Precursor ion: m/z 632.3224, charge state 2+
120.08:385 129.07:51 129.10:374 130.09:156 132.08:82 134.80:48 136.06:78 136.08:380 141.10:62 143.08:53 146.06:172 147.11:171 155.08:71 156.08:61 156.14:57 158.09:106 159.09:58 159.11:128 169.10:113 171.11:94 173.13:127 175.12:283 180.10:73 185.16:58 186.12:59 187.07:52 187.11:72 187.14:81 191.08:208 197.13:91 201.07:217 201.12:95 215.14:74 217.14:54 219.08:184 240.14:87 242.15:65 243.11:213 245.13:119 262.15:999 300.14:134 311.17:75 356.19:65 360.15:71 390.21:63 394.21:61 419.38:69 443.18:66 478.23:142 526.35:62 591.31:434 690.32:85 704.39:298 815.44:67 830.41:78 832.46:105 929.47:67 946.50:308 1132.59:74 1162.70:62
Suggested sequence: MSVNQIITDSR
Posterior probability: 0.99
Elemental formula: C51H90N16O19S; Theoretical neutral mass: 1262.6289 Da; Explained intensity: 56%; Cleavages seen: 9 of 10; Protein: Protein HflC (hflC, B4F269); Order not fixed by the main ion series: T8-D9
Peaks accounted for:
175.12 → y(1)
262.15 → y(2)
478.23 → y(4)
591.31 → y(5)
704.39 → y(6)
832.46 → y(7)
946.50 → y(8)
1132.59 → y(10)
219.08 → b(2)
158.09 → y(1)-NH3
245.13 → y(2)-NH3
360.15 → y(3)-NH3
929.47 → y(8)-NH3
201.07 → b(2)-H2O
300.14 → b(3)-H2O
191.08 → a(2)
159.11 → int SV-CO
169.10 → int SV-H2O
187.11 → int SV
187.14 → int IT-CO
197.13 → int IT-H2O
215.14 → int IT
242.15 → int QI
243.11 → int NQ
356.19 → int NQI

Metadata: The study covers Candida albicans and Proteus mirabilis HI4320. Sample details: strain: HI4320; medium: KBM cell culture medium; treatment: none (unconditioned medium); time: 5 h. enzyme=trypsin. Data were collected on Q Exactive HF.